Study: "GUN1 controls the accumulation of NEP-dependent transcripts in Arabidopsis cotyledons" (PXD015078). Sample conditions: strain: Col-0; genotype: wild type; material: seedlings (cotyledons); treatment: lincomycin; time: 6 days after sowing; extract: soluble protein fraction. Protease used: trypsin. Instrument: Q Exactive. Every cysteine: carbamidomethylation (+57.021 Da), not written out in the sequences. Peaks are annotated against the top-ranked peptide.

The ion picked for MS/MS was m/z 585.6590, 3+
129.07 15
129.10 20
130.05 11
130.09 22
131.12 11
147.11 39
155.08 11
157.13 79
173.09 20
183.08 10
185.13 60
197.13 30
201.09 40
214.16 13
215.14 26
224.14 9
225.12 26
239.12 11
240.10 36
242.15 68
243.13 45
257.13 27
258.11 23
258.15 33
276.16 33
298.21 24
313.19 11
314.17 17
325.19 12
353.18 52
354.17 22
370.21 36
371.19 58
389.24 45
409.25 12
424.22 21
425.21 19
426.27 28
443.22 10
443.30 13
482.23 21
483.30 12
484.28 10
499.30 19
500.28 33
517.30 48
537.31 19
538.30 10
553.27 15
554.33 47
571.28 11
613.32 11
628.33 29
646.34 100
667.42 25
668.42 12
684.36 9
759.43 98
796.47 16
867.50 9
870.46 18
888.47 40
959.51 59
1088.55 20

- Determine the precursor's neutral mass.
  A neutral mass of 1753.955 Da follows from (m/z − 1.00728) × 3.

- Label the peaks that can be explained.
  147.11 is y1 +K, 276.16 is y2 +E, 389.24 is y3 +L, 517.30 is y4 +Q, 646.34 is y5 +E, 759.43 is y6 +L, 888.47 is y7 +E, 959.51 is y8 +A, 1088.55 is y9 +E, 185.13 is b2 +AL, 298.21 is b3 +L, 426.27 is b4 +Q, 554.33 is b5 +Q, 667.42 is b6 +L, 796.47 is b7 +E, 867.50 is b8 +A, 129.10 is y1-H2O, 130.09 is y1-NH3, 258.15 is y2-H2O, 628.33 is y5-H2O, 870.46 is y7-H2O, 409.25 is b4-NH3, 537.31 is b5-NH3, 157.13 is a2, 173.09 is internal-EA-CO, 183.08 is internal-EA-H2O, 201.09 is internal-EA, 214.16 is internal-LQ-CO, 215.14 is internal-LE-CO, 225.12 is internal-LE-H2O, 240.10 is internal-EQ-H2O, 242.15 is internal-LQ, 243.13 is internal-LE, 257.13 is internal-QQ, 258.11 is internal-EQ, 314.17 is internal-LEA, 353.18 is internal-QLE-H2O, 370.21 is internal-LQQ, 371.19 is internal-QLE, 443.22 is internal-LEAE, 483.30 is internal-LLQQ

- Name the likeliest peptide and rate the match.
  ALLQQLEAELEQLEK
Est. probability: 0.99

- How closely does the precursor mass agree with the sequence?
  The calculated m/z equals 585.6560; accordingly, the error equals +5.1 ppm.